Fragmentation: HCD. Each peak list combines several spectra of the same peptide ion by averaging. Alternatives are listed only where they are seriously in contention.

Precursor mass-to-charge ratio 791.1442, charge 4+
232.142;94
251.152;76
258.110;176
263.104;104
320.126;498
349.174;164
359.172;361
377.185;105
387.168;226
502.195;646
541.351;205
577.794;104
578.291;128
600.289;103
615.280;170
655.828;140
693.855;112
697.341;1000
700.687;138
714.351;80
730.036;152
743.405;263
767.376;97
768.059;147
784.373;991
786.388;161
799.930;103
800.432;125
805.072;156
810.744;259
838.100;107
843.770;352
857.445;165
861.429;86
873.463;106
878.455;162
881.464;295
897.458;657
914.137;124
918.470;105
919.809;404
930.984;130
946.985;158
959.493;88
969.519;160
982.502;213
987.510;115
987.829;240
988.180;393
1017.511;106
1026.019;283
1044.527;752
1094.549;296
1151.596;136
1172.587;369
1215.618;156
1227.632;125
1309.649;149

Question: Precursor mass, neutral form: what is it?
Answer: Take the m/z, subtract 1.00728, multiply what remains by 4, and you get 3160.548 Da.

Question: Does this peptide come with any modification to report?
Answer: No, none to report.

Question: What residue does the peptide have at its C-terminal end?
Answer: Arginine, written R.

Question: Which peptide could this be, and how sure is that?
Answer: EAGFDLVELHSAHGYLLHQFLSPSSNHR, probability 0.99

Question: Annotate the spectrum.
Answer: 697.341 y6, 784.373 y7, 1044.527 y9, 897.458 y8, 502.195 b5-H2O, 320.126 internal-GFD, 919.809 y24^3, 988.180 y26^3 M+1, 1172.587 y10, 843.770 y22^3, 1094.549 y19^2, 881.464 y23^3, 1026.019 y18^2, 810.744 y21^3, 987.829 y26^3, 387.168 b4-H2O, 982.502 y17^2, 258.110 b3, 615.280 b6-H2O, 349.174 y6^2, 878.455 y15^2, 946.985 y16^2, 1215.618 y21^2, 730.036 y19^3, 1309.649 y11, 578.291 y10-H2O^2 M+1, 1017.511 y18-NH3^2, 577.794 y10-H2O^2, 263.104 internal-FD, 600.289 y5, 714.351 b7-H2O, 251.152 internal-LH

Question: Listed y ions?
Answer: y5, y6, y7, y8, y9, y10, y11, y15, y16, y17, y18, y19, y21, y22, y23, y24 and y26.

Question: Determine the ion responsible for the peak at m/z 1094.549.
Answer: The peak at m/z 1094.549 is the ion y19^2, which here means the last 19 residues (HSAHGYLLHQFLSPSSNHR), charge 2+.

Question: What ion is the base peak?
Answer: The peak at m/z 697.341 is y6: the last 6 residues (PSSNHR), charge 1+.

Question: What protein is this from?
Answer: N-ethylmaleimide reductase (nemA, P77258), residues 173 to 200.